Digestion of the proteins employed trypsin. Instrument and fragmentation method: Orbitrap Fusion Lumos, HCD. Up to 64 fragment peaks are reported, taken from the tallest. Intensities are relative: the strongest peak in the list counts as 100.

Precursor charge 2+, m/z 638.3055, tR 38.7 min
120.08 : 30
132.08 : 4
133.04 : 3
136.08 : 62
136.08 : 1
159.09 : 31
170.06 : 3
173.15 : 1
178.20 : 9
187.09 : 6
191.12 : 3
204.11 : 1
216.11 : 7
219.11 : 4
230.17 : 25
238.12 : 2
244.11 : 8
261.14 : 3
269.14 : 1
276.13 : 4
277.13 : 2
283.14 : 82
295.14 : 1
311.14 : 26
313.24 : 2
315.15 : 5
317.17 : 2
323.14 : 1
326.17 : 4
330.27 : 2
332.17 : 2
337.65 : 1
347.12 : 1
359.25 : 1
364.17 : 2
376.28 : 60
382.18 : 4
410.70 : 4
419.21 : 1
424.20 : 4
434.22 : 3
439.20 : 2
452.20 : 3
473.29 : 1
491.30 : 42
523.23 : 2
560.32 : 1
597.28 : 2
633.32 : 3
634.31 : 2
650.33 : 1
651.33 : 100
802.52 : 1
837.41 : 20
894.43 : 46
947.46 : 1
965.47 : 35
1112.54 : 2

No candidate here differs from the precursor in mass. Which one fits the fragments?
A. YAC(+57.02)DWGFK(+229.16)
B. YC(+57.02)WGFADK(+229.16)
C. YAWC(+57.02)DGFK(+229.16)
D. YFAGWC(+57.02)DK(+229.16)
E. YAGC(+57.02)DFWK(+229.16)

Final answer: D, YFAGWC(+57.02)DK(+229.16).

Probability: 0.99
Peak identities: 376.28 y1; 491.30 y2; 651.33 y3; 837.41 y4; 419.21 y4(2+); 894.43 y5; 965.47 y6; 1112.54 y7; 311.14 b2; 382.18 b3; 439.20 b4; 359.25 y1-17; 473.29 y2-18; 633.32 y3-18; 634.31 y3-17; 410.70 y4-17(2+); 947.46 y6-18; 364.17 b3-18; 283.14 a2; 191.12 internal FA-28; 216.11 internal GW-28; 219.11 internal FA; 244.11 internal GW; 276.13 internal FAG; 315.15 internal AGW; 347.12 internal WC(+57.02); 120.08 imm. F; 133.04 imm. C(cam); 136.08 imm. Y; 159.09 imm. W; 230.17 tag ion